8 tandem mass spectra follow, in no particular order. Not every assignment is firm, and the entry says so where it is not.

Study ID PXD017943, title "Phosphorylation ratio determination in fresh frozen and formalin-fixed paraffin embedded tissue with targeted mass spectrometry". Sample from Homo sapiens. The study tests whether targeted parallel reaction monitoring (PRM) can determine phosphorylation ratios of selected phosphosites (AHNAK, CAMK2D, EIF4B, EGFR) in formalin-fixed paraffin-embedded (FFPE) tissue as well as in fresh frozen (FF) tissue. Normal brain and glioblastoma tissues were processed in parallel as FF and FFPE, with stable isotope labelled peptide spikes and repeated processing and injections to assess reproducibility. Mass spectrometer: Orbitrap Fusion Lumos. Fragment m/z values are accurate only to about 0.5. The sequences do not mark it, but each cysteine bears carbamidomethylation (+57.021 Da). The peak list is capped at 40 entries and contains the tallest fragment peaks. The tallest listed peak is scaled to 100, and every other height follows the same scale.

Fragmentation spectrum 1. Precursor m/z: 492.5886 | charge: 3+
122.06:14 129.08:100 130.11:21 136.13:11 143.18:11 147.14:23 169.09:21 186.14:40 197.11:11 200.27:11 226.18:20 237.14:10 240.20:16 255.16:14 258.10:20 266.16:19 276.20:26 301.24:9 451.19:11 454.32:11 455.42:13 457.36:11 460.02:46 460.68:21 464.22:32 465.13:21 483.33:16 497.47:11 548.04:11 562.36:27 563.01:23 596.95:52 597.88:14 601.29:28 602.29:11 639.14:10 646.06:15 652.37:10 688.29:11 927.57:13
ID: AKS[Phospho]PVPKSPVEEK, probability 0.98
Species: Homo sapiens
Interpreted peaks:
y1-H2O: 129.08
y1: 147.14
b2: 200.27
y2: 276.20
y5(2+): 301.24
y8(2+): 457.36
precursor-H3PO4(3+): 460.02
b4: 464.22
b6-H3PO4: 562.36
y5 or b11(2+): 601.29
y11(2+): 639.14
y6: 688.29

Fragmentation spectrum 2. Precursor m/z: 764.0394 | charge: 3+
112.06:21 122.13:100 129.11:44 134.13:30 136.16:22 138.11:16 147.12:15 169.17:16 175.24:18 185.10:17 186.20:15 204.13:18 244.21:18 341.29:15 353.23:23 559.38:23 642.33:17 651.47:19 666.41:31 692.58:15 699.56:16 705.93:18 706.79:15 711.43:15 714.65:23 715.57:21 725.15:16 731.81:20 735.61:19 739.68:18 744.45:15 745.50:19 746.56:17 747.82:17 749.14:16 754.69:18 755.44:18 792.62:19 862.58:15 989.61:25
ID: no reliable match

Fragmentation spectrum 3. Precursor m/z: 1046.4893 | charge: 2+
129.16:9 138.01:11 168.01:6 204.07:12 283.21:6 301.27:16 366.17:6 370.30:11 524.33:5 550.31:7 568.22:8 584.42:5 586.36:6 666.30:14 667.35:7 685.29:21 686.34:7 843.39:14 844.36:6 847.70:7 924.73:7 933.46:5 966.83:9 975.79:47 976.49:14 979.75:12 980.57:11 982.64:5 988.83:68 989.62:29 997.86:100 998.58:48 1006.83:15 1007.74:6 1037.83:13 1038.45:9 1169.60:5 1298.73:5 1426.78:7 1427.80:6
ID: RVGEQDSAPTQEKPTS[Phospho]PGK, probability 0.85; else RVGEQDSAPTQEKPT[Phospho]SPGK, probability 0.15
Species: Homo sapiens
Interpreted peaks for the leading candidate:
a1: 129.16
y2: 204.07
y3-H2O: 283.21
y3: 301.27
y4-H3PO4: 370.30
y6-H3PO4: 568.22
y6: 666.30
b6: 685.29
b6+i: 686.34
b8: 843.39
b8+i: 844.36
b16-H3PO4(2+): 847.70
b18-H3PO4(2+): 924.73
precursor-H3PO4(2+): 997.86
precursor-NH3(2+): 1038.45
b11: 1169.60
b12: 1298.73
b13: 1426.78
b13+i: 1427.80

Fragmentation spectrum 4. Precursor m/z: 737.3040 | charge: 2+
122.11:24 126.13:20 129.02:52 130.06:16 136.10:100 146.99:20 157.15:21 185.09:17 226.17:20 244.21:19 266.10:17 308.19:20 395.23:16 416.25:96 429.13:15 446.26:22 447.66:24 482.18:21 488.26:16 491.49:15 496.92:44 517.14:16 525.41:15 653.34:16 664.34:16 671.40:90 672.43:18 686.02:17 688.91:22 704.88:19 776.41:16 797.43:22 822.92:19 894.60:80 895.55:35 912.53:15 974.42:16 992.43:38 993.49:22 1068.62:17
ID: unassigned

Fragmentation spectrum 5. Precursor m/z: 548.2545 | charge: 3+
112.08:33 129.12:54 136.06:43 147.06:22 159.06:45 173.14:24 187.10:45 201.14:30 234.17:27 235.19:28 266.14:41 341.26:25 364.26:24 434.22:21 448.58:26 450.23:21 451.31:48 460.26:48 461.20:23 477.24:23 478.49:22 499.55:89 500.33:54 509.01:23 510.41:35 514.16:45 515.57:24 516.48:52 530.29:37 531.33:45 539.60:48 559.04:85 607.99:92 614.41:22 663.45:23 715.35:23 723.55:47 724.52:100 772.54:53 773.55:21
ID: VSLEPHQGPGT[Phospho]PESK, probability 0.95
Species: Homo sapiens
Interpreted peaks:
y1-H2O: 129.12
y1: 147.06
a2: 159.06
b2: 187.10
y2: 234.17
y12(3+): 448.58
y4: 460.26
y10(2+) or y11-H3PO4(2+): 559.04
y11(2+): 607.99
b6: 663.45
y14-H3PO4(2+): 723.55
y14(2+): 772.54

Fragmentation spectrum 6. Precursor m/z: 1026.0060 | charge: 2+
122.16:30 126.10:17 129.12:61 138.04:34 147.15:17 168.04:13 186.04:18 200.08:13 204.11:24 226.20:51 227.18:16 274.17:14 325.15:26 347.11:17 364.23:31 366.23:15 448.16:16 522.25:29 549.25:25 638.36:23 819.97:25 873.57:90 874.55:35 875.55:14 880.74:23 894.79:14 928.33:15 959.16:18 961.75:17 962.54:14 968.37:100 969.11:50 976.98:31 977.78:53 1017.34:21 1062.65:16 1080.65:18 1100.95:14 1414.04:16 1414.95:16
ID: not identified

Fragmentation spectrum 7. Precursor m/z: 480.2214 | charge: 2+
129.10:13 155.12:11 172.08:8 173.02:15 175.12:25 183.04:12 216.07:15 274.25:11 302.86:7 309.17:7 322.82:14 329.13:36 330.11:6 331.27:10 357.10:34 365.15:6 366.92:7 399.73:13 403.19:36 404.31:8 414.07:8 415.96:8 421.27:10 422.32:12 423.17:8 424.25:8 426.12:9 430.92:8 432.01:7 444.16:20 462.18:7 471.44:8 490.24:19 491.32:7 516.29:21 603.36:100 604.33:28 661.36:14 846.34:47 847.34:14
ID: LY[Phospho]SLGNGR, probability 0.95
Species: Homo sapiens
Interpreted peaks:
y1: 175.12
a2: 329.13
b2: 357.10
y4: 403.19
y4+i: 404.31
b3-H2O: 426.12
b3: 444.16
precursor-H2O(2+): 471.44
y5: 516.29
y6: 603.36
y6+i: 604.33
y7: 846.34
y7+i: 847.34

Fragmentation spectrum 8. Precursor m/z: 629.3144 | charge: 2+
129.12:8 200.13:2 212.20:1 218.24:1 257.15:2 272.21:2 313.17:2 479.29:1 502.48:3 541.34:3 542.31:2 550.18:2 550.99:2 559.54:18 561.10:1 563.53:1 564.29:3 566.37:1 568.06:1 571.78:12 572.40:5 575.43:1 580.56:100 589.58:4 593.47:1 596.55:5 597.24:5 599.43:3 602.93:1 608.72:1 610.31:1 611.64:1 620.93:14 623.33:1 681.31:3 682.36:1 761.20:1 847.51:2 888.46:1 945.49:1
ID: RRPSPQPS[Phospho]PR, probability 0.60; else RRPS[Phospho]PQPSPR, probability 0.40
Species: Homo sapiens
Interpreted peaks for the leading candidate:
a1: 129.12
y2: 272.21
y9-H3PO4(2+): 502.48
precursor-H3PO4(2+): 580.56
y8-H3PO4: 847.51
b8-H3PO4: 888.46